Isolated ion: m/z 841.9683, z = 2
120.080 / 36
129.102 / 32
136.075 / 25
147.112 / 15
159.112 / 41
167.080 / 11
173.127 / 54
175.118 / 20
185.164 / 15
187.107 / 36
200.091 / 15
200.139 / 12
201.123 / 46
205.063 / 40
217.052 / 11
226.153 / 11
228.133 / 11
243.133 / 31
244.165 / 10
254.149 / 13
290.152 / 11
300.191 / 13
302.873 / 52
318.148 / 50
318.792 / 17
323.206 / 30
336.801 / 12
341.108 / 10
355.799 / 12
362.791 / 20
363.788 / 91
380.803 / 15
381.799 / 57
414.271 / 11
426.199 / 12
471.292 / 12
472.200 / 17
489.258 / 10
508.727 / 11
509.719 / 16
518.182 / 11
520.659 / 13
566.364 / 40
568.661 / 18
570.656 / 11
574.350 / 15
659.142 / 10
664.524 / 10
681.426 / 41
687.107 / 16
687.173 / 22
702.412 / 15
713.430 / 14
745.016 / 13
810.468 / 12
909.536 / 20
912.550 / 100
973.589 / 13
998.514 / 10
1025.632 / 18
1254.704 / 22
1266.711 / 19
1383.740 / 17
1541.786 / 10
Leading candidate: SVLEGGDIPLQGLSGLK (confident, 99%)
Molecular formula: C74H127N19O25 | Precursor mass error: -1.8 ppm | Share of listed intensity explained: 22% | Bonds covered: 8 of 16 | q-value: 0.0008 | Species: Mus musculus
Fragment annotation:
120.080 / 36 ?
129.102 / 32 y1-H2O
136.075 / 25 ?
147.112 / 15 y1
159.112 / 41 a2
167.080 / 11 ?
173.127 / 54 ?
175.118 / 20 ?
185.164 / 15 ?
187.107 / 36 b2
200.091 / 15 ?
200.139 / 12 ?
201.123 / 46 ?
205.063 / 40 ?
217.052 / 11 ?
226.153 / 11 ?
228.133 / 11 ?
243.133 / 31 ?
244.165 / 10 ?
254.149 / 13 ?
290.152 / 11 ?
300.191 / 13 b3
302.873 / 52 ?
318.148 / 50 ?
318.792 / 17 ?
323.206 / 30 ?
336.801 / 12 ?
341.108 / 10 ?
355.799 / 12 ?
362.791 / 20 ?
363.788 / 91 ?
380.803 / 15 ?
381.799 / 57 ?
414.271 / 11 ?
426.199 / 12 ?
471.292 / 12 ?
472.200 / 17 ?
489.258 / 10 ?
508.727 / 11 ?
509.719 / 16 ?
518.182 / 11 ?
520.659 / 13 ?
566.364 / 40 ?
568.661 / 18 ?
570.656 / 11 ?
574.350 / 15 y6
659.142 / 10 ?
664.524 / 10 ?
681.426 / 41 ?
687.107 / 16 ?
687.173 / 22 ?
702.412 / 15 y7
713.430 / 14 ?
745.016 / 13 ?
810.468 / 12 ?
909.536 / 20 ?
912.550 / 100 y9
973.589 / 13 ?
998.514 / 10 ?
1025.632 / 18 y10
1254.704 / 22 y13
1266.711 / 19 ?
1383.740 / 17 y14
1541.786 / 10 ?

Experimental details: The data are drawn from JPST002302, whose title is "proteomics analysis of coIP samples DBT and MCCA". Organism: Mus musculus. Sample conditions: treatment: anti-DBT antibody pull-down. Proteolysis was carried out with trypsin. Instrument and fragmentation method: Q Exactive, HCD.